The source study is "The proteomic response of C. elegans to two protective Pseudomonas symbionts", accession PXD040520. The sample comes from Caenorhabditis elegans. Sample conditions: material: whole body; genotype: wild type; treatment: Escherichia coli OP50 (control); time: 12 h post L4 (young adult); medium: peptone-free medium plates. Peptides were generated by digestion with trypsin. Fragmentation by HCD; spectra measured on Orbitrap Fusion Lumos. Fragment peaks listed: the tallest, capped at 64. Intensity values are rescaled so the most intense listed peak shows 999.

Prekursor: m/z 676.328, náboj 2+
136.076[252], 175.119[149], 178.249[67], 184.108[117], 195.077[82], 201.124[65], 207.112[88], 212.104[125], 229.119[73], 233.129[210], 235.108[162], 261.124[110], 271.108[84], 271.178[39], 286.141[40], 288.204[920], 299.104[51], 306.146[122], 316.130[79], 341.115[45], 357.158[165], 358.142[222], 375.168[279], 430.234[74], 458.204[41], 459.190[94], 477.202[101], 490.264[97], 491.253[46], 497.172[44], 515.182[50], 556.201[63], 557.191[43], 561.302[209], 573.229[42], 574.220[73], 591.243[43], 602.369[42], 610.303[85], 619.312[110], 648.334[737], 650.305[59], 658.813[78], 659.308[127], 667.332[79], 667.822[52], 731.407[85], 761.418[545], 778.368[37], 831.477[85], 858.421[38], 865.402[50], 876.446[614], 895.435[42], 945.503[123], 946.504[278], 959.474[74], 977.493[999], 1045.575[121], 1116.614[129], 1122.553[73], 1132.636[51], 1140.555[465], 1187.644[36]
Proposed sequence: NPYTDLSASDIR (almost certain, 99%)
Formula: C57H90N16O22 | Monoisotopic mass: 1350.6416 Da | Share of listed intensity explained: 74% | Bonds covered: 10 of 11 | Measured neutral mass: 1350.641 Da | Order not shown by the fragments: S9-D10
Labelled peaks:
m/z 136.076: imm(Y)
m/z 175.119: y1
m/z 184.108: a2
m/z 195.077: b2-NH3
m/z 201.124: int. LS
m/z 212.104: b2
m/z 229.119: int. DL
m/z 233.129: int. PY-CO
m/z 261.124: int. PY
m/z 271.178: y2-NH3
m/z 288.204: y2
m/z 357.158: b3-H2O
m/z 358.142: b3-NH3
m/z 375.168: b3
m/z 458.204: b4-H2O
m/z 459.190: b4-NH3
m/z 477.202: int. PYTD
m/z 490.264: y4
m/z 561.302: y5
m/z 573.229: b5-H2O
m/z 574.220: b5-NH3
m/z 591.243: b5
m/z 610.303: y11-H2O^2+
m/z 619.312: y11^2+
m/z 648.334: y6
m/z 667.332: parent-H2O^2+
m/z 667.822: parent-NH3^2+
m/z 761.418: y7
m/z 876.446: y8
m/z 977.493: y9
m/z 1122.553: y10-H2O
m/z 1140.555: y10